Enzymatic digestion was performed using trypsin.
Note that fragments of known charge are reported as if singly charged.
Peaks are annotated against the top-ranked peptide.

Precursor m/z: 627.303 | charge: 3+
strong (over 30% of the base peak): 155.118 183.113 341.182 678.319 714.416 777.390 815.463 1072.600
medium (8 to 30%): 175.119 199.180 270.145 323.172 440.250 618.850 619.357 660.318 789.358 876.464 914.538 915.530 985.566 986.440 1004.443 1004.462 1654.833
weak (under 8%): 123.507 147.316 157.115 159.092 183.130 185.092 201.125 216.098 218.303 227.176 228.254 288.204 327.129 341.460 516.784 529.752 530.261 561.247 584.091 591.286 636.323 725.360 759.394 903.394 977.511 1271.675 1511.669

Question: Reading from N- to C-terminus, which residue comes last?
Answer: Arginine, R.

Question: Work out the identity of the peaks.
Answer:
175.119 y1 +R
591.286 y4 +TWE
678.319 y5 +S
777.390 y6 +V
876.464 y7 +V
977.511 y8 +T
561.247 b4
660.318 b5 +V
789.358 b6 +E
903.394 b7 +N
1004.443 b8 +T
725.360 b6-CH4SO
986.440 b8-H2O
159.092 imm. W

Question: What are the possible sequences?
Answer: M[+15.9949]RQEVENTVVSTWER
Assignment confidence: 0.99

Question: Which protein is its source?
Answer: Spherulin-2A-like (LOC113507534, A0A7E5X190, Trichoplusia ni), residues 132 to 146.

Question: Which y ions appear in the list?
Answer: y1, y4, y5, y6, y7 and y8.

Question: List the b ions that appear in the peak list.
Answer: b4, b5, b6, b7 and b8.

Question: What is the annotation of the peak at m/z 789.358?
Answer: m/z 789.358 is b6: the first 6 residues (MRQEVE), charge 1+.